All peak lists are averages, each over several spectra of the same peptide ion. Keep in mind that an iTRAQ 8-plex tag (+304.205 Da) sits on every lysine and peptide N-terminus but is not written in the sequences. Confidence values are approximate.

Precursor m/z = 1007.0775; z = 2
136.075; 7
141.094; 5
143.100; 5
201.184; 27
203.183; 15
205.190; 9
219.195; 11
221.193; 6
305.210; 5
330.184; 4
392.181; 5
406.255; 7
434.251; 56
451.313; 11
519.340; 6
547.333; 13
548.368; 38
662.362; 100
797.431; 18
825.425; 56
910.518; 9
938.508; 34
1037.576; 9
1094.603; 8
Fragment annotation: 136.08 is immonium Y | 305.21 is whole tag | 392.18 is int LDY | 406.26 is a1 | 434.25 is b1 | 451.31 is y1 | 519.34 is a2 | 547.33 is b2 | 548.37 is y2 | 662.36 is b3 | 797.43 is a4 | 825.43 is b4 | 910.52 is a5 | 938.51 is b5 | 1037.58 is b6 | 1094.60 is b7
First choice: ELDYLVGAVSNPK (confident, 99%)
Molecular formula: C77[13C]14H149N21[15N]2O27; Calculated monoisotopic mass: 2012.1404 Da; Intensity explained: 82%; Cleavages seen: 9 of 12; Order not shown by the fragments: A8-N11

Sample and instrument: Sample: Arabidopsis thaliana. Fragmentation: HCD.